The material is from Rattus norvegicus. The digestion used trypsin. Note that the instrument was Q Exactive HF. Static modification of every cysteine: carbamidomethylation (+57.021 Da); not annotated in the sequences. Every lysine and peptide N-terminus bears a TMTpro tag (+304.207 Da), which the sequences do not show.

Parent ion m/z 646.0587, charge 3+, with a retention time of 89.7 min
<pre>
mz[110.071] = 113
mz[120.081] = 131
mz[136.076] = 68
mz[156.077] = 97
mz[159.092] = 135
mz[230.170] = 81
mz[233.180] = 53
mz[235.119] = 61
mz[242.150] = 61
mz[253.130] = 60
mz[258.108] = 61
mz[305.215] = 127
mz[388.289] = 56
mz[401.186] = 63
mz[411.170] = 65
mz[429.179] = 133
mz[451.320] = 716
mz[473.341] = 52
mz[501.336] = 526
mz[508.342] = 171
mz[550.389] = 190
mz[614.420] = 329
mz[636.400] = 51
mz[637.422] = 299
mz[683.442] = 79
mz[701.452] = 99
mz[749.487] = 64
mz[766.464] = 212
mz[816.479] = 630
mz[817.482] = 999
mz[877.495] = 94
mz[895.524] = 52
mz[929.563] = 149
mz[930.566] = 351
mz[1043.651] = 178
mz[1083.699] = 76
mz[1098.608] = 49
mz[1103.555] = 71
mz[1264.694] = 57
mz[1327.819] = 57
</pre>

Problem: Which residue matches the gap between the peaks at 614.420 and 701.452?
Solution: Gap: 87.032 | Match: serine (S) | Residue mass: 87.032

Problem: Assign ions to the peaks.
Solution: y1 = 451.32; y2 = 550.39; y3 = 637.42; y4 = 766.46; b2 = 501.34; b3 = 614.42; b4 = 701.45; b5 = 816.48; b6 = 929.56; y5-NH3 = 877.50; b4-H2O = 683.44; a2 = 473.34; int(LQ) = 242.15; int(QE) = 258.11; tag ion = 305.22

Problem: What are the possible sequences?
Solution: PVLSDILQESVK
Confidence: 99%

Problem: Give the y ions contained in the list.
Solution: y1, y2, y3 and y4.

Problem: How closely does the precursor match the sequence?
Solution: The m/z calculates to 646.0585, so the error is +0.3 ppm.

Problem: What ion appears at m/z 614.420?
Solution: The signal at m/z 614.420 corresponds to b3, namely the first 3 residues (PVL), charge 1+.